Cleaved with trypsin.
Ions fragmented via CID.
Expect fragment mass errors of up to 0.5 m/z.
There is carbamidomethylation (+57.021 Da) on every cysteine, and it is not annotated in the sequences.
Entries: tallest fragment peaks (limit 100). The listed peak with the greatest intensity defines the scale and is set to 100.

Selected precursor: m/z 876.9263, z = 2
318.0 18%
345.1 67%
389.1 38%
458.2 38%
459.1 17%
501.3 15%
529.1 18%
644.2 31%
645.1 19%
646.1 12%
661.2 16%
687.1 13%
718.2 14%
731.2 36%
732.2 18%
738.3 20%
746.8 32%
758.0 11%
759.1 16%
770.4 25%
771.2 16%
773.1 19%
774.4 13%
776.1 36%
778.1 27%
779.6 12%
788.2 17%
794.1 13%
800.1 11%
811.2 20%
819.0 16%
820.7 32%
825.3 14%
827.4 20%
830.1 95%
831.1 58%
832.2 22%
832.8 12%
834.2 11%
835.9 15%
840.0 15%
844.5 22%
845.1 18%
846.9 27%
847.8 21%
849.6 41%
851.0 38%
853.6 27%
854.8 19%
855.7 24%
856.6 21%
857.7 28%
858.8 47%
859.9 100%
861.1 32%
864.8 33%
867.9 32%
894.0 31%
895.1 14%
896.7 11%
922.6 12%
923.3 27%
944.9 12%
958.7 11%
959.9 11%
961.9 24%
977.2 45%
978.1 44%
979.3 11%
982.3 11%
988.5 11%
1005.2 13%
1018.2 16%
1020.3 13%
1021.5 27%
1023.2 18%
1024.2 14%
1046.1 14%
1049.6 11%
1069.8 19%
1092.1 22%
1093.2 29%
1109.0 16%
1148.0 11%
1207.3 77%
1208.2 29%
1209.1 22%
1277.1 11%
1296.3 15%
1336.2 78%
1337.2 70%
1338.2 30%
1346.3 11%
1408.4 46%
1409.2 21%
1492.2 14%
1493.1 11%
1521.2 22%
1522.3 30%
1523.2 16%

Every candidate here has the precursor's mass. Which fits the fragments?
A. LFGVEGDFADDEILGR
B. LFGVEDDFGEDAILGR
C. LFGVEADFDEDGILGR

B, peptide LFGVEDDFGEDAILGR.

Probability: 99%
Annotated peaks:
b3	318.0
y3	345.1
a4	389.1
y4	458.2
y5	529.1
y6	644.2
b6	661.2
y13++	718.2
y14++	746.8
b7-H2O	758.0
y7	773.1
b7	776.1
y15++	820.7
y8	830.1
y8 iso1	831.1
precursor-H2O++	867.9
b8	923.3
y9	977.2
y11	1207.3
y11 iso1	1208.2
y12	1336.2
y12 iso1	1337.2
b13	1408.4